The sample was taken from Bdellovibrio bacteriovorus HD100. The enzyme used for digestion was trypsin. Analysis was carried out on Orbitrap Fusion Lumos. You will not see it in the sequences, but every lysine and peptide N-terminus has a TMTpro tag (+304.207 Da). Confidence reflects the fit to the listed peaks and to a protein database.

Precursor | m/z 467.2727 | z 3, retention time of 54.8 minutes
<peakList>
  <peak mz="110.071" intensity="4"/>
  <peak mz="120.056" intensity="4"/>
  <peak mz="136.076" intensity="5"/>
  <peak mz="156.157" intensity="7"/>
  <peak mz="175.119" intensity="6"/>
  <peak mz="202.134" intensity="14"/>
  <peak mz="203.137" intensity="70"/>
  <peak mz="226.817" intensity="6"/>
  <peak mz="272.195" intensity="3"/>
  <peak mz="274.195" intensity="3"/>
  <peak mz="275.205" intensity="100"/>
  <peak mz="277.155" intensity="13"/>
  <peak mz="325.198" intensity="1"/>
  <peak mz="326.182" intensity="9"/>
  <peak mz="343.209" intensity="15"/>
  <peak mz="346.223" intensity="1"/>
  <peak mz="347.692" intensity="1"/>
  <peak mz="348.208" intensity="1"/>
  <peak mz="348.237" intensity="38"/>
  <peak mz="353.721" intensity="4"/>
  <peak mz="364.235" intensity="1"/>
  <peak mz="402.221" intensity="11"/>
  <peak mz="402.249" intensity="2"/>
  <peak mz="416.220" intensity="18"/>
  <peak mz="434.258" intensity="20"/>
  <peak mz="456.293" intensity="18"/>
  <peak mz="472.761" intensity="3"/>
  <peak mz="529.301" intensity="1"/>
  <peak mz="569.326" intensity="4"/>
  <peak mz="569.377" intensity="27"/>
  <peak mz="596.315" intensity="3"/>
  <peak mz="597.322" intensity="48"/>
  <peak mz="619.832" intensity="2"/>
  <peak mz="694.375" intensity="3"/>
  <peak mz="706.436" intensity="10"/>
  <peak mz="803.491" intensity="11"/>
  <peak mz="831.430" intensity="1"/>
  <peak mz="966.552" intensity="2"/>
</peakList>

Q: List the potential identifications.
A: EYPHLIPAR
ID confidence: very high, 99%

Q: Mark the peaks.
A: 175.119 = y1 | 343.209 = y3 | 456.293 = y4 | 569.377 = y5 | 706.436 = y6 | 353.721 = y6++ | 803.491 = y7 | 402.249 = y7++ | 966.552 = y8 | 434.258 = b1 | 597.322 = b2 | 694.375 = b3 | 831.430 = b4 | 416.220 = b4++ | 472.761 = b5++ | 529.301 = b6++ | 325.198 = y3-H2O | 326.182 = y3-NH3 | 569.326 = a2 | 364.235 = int HLI | 110.071 = immonium H | 136.076 = immonium Y